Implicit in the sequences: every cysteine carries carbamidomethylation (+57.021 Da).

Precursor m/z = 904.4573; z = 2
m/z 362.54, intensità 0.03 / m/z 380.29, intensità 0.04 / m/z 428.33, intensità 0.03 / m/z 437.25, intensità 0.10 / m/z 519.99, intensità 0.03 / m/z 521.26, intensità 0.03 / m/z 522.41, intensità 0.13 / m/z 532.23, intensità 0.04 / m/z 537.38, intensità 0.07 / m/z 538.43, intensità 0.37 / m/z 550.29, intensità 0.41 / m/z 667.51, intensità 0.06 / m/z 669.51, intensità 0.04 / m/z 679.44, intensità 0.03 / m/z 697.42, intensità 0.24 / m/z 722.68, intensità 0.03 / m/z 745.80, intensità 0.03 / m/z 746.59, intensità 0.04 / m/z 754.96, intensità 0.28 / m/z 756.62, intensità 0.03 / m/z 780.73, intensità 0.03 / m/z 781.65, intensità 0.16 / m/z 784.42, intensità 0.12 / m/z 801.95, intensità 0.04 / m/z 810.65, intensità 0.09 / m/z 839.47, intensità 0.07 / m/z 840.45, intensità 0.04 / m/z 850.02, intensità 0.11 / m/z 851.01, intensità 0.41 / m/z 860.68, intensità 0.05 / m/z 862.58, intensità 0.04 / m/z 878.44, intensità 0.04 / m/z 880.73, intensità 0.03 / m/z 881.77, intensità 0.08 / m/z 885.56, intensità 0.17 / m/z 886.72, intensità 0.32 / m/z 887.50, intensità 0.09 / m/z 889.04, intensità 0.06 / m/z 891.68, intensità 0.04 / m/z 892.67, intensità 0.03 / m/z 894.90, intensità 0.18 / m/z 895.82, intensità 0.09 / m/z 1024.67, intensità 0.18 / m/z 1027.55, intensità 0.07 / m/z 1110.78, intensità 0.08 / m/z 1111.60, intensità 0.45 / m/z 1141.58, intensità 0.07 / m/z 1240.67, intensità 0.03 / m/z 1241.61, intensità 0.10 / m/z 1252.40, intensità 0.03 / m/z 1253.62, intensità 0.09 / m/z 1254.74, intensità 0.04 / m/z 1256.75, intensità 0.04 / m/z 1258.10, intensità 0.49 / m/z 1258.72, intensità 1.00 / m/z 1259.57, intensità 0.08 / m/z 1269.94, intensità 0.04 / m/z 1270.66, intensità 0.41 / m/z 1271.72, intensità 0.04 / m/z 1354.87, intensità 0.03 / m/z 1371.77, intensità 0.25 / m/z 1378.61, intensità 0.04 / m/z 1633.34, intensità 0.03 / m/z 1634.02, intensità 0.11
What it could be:
1) GIEHIFSNENEPLFR[Label:13C(6)]	near certain
Formula: C75[13C]6H120N22O25 | Theoretical neutral mass: 1806.8996 Da | Precursor error: +0.2 ppm | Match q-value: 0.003 | Source protein: E3 ubiquitin-protein ligase TOM1 (TOM1, Q03280) | Protein positions: 2113-2127 | Organism: Saccharomyces cerevisiae | Precursor neutral mass: 1806.900 Da
Assigned peaks: 437.25: b4, 522.41: a5, 532.23: b5-H2O, 538.43: y4, 550.29: b5, 667.51: y5, 669.51: a6, 679.44: b6-H2O, 697.42: b6, 754.96: y12++, 781.65: y6, 784.42: b7, 810.65: y13-H2O++, 1024.67: y8, 1027.55: b9, 1111.60: y9, 1141.58: b10, 1240.67: y10-H2O, 1241.61: y10-NH3, 1253.62: b11-NH3, 1254.74: b11-NH3 iso1, 1258.72: y10, 1259.57: y10 iso1, 1270.66: b11, 1271.72: b11 iso1, 1371.77: y11

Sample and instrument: Origin (species): Saccharomyces cerevisiae. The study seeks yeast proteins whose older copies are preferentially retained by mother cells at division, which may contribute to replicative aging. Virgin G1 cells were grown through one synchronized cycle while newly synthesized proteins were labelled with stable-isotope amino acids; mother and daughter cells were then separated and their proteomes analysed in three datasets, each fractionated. Sample details: run type: fraction series; material: mother cells; time: one synchronized cell cycle from virgin G1 cells; fraction: 6. Protease for the digest: trypsin. Instrument of acquisition: LTQ Orbitrap. Fragment tolerance: 0.5 m/z.